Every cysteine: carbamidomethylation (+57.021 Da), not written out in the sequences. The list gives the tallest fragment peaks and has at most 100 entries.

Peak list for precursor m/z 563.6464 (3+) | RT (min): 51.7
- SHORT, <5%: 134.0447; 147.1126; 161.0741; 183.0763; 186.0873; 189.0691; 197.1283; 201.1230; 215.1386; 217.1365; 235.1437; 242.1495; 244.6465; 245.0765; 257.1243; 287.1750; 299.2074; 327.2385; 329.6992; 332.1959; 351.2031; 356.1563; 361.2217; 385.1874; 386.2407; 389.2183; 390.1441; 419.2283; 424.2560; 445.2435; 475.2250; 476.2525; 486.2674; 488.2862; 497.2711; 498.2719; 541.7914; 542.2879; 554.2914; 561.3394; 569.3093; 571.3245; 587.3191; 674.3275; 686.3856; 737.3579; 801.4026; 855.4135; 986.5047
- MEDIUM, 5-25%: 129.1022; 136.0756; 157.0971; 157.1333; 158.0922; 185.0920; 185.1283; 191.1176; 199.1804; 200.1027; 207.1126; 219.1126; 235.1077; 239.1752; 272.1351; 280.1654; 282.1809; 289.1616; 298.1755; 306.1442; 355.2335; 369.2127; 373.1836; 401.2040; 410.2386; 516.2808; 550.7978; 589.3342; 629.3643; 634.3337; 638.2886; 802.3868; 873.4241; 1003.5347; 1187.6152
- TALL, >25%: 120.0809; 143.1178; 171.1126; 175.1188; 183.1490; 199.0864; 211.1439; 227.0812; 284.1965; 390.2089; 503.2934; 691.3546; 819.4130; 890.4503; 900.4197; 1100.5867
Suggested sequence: GIIAFSPLAQGMLTNR - confident, 99%
PTMs: none
Share of listed intensity explained: 74%
Backbone bonds with an ion: 14 of 15
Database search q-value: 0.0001
Protein: L-glyceraldehyde 3-phosphate reductase (gpr_2, C7G8F9)
Protein's organism: Roseburia intestinalis
Order not shown by the fragments: G1-I2
What each peak is: imm F (120.08), a2 (143.12), SP-CO internal (157.10), IA-CO internal (157.13), y1-NH3 (158.09), GM-CO internal (161.07), b2 (171.11), y1 (175.12), PL-CO internal (183.15), SP internal (185.09), IA internal (185.13), QG internal (186.09), GM internal (189.07), AF-CO internal (191.12), LT-H2O internal (197.13), AQ internal (200.10), FS-CO internal (207.11), PL internal (211.14), LT internal (215.14), AF internal (219.11), FS internal (235.11), AQG internal (257.12), y2-NH3 (272.14), SPL-H2O internal (280.17), PLA internal (282.18), b3 (284.20), y2 (289.16), SPL internal (298.18), AFS internal (306.14), a4 (327.24), IAF internal (332.20), b4 (355.23), SPLA internal (369.21), y3-NH3 (373.18), y3 (390.21), y7-H2O++ (401.20), PLAQ internal (410.24), IAFS internal (419.23), FSPL internal (445.24), y4-NH3 (486.27), y4 (503.29), y10-H2O++ (541.79), y10-NH3++ (542.29), y10++ (550.80), a6 (561.34), b6-H2O (571.32), b6 (589.33), y5 (634.33), y6-NH3 (674.33), b7 (686.39), y6 (691.35), y7-H2O (801.40), y7-NH3 (802.39), y7 (819.41), y8-NH3 (873.42), y8 (890.45), y9-NH3 (986.50), y9 (1003.53), y10 (1100.59), y11 (1187.62)

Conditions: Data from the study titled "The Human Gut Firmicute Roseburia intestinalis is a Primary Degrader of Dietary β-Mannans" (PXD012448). The sample analysed here came from Roseburia intestinalis L1-82. Experimental condition: strain: L1-82; genome: PRJNA30005; medium: YCFA with 0.5% glucose; time: mid-exponential phase. The peptides result from digestion with trypsin. Precursors were fragmented using HCD; instrument: Q Exactive.